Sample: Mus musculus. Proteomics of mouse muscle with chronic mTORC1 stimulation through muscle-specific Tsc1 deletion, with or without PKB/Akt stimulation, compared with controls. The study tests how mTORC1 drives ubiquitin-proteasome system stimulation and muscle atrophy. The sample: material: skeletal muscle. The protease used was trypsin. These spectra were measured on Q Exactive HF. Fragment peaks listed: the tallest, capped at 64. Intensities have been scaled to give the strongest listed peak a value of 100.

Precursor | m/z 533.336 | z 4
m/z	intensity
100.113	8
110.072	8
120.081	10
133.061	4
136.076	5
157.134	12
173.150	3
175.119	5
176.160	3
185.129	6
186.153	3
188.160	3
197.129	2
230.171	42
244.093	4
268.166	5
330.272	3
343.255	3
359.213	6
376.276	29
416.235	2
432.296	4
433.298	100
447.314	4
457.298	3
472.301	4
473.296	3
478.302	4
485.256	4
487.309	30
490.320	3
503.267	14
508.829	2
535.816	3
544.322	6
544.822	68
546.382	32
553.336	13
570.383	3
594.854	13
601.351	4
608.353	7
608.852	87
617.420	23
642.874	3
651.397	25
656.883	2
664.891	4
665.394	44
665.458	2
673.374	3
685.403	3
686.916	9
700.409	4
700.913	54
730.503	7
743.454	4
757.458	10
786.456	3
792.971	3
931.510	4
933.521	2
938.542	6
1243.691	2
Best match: [TMT6plex]-EGSLK[TMT6plex]DQLALAIGK[TMT6plex]
Chance of being right: 0.99
Explained intensity: 75%
Cleavages seen: 12 of 13
Protein: Elongation factor Ts, mitochondrial (Tsfm, Q9CZR8)
Protein positions: 178-191
Peak identities: internal-LA-CO 157.134, internal-LA 185.129, cleaved tag 230.171, internal-DQ 244.093, b1 359.213, y1 376.276, b2 416.235, y2 433.298, internal-K[TMT6plex]D 473.296, b5-H2O++ 478.302, b3-H2O 485.256, b5++ 487.309, b3 503.267, b6-H2O++ 535.816, b6++ 544.822, y3 546.382, internal-K[TMT6plex]DQ 601.351, b7++ 608.852, y4 617.420, b8-NH3++ 656.883, b8++ 665.394, b9++ 700.913, y5 730.503, b10++ 757.458, b11++ 792.971